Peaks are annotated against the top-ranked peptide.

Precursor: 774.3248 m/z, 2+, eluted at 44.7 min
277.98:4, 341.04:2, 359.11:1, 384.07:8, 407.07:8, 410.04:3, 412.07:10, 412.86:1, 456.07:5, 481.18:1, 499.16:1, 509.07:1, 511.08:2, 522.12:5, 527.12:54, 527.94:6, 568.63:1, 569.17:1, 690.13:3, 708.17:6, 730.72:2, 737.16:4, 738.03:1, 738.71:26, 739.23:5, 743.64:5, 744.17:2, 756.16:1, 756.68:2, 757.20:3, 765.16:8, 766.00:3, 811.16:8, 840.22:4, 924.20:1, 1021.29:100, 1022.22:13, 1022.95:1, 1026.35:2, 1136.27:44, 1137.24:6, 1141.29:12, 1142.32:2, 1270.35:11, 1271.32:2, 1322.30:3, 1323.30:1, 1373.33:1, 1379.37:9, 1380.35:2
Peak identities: 277.98 is y2+ | 384.07 is a4+ | 407.07 is y3+ | 412.07 is b4+ | 509.07 is b5-H2O+ | 522.12 is y4+ | 527.12 is b5+ | 527.94 is b5+ M+1 | 708.17 is y5+ | 737.16 is b7+ | 738.03 is b7+ M+1 | 738.71 is y12++ | 765.16 is parent-H2O++ | 811.16 is y6+ | 840.22 is b8+ | 1021.29 is y8+ | 1022.22 is y8+ M+1 | 1026.35 is b9+ | 1136.27 is y9+ | 1137.24 is y9+ M+1 | 1141.29 is b10+ | 1142.32 is b10+ M+1 | 1270.35 is b11+ | 1271.32 is b11+ M+1 | 1322.30 is y10+ | 1323.30 is y10+ M+1 | 1379.37 is y11+ | 1380.35 is y11+ M+1
Leading candidate: APGWDPLCWDECR
Confidence: almost certain
Molecular formula: C68H94N18O20S2
Calculated mass: 1546.6333 Da
Share of listed intensity explained: 88%
Cleavages seen: 10 of 12
Protein: IgGFc-binding protein (FCGBP, Q9Y6R7)
Taxon: Homo sapiens
Measured neutral mass: 1546.635 Da

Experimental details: The sample was sourced from Homo sapiens. The proteins had been digested by trypsin. Spectra were acquired on LTQ Orbitrap Velos. Expect fragment mass errors of up to 0.5 m/z.